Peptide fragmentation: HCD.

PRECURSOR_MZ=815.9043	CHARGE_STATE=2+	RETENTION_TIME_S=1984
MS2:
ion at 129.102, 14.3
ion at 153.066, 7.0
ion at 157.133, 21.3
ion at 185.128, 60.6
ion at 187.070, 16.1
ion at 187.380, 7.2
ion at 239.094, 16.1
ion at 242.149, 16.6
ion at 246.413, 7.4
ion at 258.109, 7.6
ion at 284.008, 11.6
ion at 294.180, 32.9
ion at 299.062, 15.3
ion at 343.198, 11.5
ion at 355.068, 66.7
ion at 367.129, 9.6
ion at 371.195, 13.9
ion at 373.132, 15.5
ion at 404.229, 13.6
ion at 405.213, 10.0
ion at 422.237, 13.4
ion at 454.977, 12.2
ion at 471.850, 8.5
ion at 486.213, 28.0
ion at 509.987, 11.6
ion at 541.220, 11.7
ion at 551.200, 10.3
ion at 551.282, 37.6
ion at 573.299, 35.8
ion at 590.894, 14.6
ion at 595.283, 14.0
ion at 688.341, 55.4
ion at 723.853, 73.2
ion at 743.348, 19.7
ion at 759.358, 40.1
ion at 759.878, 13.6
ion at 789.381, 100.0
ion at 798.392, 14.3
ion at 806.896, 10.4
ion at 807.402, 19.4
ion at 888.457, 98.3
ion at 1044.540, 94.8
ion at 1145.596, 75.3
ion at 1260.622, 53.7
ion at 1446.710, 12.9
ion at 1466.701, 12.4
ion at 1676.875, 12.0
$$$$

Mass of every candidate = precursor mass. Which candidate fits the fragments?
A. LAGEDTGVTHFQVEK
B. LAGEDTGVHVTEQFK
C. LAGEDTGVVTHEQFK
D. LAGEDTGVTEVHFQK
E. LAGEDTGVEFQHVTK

Answer: C
The counts of b and y ions that match are 13 for A, 16 for B, 18 for C, 14 for D and 13 for E.

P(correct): 0.99
Fragment ions:
  129.10 y1-H2O
  157.13 a2
  185.13 b2
  187.07 int. GE
  242.15 b3
  258.11 int. EQ
  294.18 y2
  343.20 a4
  371.20 b4
  373.13 int. AGED
  404.23 y3-H2O
  405.21 y3-NH3
  422.24 y3
  486.21 b5
  551.28 y4
  573.30 y10++
  688.34 y5
  723.85 y13++
  743.35 b8
  759.36 y14++
  789.38 y6
  806.90 p-H2O++
  807.40 p-NH3++
  888.46 y7
  1044.54 y9
  1145.60 y10
  1260.62 y11
  1446.71 y13
  1466.70 b14-H2O